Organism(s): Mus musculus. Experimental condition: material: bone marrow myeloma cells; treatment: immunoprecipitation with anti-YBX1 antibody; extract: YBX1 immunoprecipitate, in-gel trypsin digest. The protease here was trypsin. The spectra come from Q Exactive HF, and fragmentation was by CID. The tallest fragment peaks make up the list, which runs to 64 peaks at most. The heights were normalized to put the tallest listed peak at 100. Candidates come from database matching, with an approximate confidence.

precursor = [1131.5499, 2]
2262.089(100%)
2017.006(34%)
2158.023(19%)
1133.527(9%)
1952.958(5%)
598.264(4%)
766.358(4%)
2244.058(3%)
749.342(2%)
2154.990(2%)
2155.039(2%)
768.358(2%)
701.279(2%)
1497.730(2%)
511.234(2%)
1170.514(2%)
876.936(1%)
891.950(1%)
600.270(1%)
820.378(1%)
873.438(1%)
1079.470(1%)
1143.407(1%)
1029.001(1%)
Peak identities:
749.342,y9
820.378,y10
2017.006,y23
511.234,b5
598.264,b6
766.358,b8
2262.089,prec
Candidate: C[+71.0371]APPASPAPPVNPATADAAGSGSGK
Probability correct: 0.40
Other candidates: none of these (0.60)
Measured neutral mass: 2261.085 Da